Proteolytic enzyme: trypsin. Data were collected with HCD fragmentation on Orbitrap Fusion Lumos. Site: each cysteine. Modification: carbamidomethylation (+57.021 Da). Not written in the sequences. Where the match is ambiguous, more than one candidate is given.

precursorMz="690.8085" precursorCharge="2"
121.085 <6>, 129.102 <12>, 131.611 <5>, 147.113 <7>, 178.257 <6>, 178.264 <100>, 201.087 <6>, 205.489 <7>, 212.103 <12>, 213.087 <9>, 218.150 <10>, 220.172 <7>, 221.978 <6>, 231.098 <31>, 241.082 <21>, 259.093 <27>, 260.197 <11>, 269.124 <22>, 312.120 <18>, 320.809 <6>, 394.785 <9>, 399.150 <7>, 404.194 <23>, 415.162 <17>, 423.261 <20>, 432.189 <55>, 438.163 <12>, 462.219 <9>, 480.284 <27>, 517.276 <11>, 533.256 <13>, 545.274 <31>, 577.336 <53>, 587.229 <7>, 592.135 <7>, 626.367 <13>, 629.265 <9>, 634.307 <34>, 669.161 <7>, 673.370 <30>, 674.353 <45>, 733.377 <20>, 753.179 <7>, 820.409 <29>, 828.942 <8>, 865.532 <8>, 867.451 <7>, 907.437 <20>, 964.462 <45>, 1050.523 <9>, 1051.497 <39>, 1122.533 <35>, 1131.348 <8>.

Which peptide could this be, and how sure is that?
EEASGSSVTADEAK
How sure: near certain

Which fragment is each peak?
y_1-H2O+: 129.102
y_1+: 147.113
y_2+: 218.150
a_2+: 231.098
b_2-H2O+: 241.082
b_2+: 259.093
b_3-H2O+: 312.120
b_4-H2O+: 399.150
y_4+: 462.219
y_5+: 533.256
y_6+: 634.307
y_7+: 733.377
y_8+: 820.409
y_9+: 907.437
y_10+: 964.462
y_11+: 1051.497
y_12+: 1122.533

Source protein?
X-ray repair cross-complementing protein 5 (XRCC5, A0A096NGP9, Papio anubis), residues 784 to 797.

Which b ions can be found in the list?
b2.